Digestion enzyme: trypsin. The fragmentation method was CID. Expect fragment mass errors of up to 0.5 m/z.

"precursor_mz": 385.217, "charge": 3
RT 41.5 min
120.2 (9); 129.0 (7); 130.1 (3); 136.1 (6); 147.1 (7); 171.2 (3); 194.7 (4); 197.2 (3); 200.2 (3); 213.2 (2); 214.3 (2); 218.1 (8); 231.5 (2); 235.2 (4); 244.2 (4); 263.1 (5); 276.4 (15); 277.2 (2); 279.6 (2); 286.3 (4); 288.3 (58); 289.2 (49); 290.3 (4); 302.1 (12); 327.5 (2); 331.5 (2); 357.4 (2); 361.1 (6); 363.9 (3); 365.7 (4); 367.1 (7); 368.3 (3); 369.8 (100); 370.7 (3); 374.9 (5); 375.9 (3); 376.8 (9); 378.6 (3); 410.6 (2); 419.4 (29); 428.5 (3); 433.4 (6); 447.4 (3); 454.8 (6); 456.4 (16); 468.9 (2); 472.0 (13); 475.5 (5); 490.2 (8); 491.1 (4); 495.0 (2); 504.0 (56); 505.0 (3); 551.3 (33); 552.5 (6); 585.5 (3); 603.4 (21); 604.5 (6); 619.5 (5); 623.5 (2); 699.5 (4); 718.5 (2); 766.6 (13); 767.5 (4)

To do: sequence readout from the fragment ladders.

The precursor's neutral mass is 1152.629 Da, given m/z 385.217 and charge 3+.

y-ion series, C-terminus onward, starting at 19.018 (water plus a proton):
y1 147.1: +128.1 = K/Q
y2 218.1: +71.0 = A
y3 289.2: +71.1 = A
y5 551.3: +262.1 = perhaps D + F, or D + M(+15.99), or M + M, or V + Y (order unknown)
Beyond the last y ion, up to the whole peptide (MH+): 602.3 = an unassigned stretch

b series, N-terminal end first, starting from the mass of a proton (1.007):
b(n) 490.2: +489.2 = an unassigned stretch
b(n) 603.4: +113.2 = L/I
b(n) 766.6: +163.2 = Y

Across the two ladders, b 766.6 to the complement of y 289.2: 98.8 = V

These singly charged ions give only part of the sequence: [489.2]LYVAA(K/Q). Any L could be I.

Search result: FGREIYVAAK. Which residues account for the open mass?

Gap 489.2 -> FGRE (489.234)
The peptide's calculated mass is 1152.629 Da.

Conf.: 0.99
Explained peaks: immonium F at 120.2; immonium Y at 136.1; y(1) at 147.1; y(2)-H2O at 200.2; y(2) at 218.1; y(5)++ at 276.4; y(3) at 289.2; b(5)++ at 302.1; b(8)++ at 468.9; b(4) at 490.2; y(9)++ at 504.0; y(5) at 551.3; y(5) iso1 at 552.5; b(5) at 603.4; b(5) iso1 at 604.5; b(6) at 766.6; b(6) iso1 at 767.5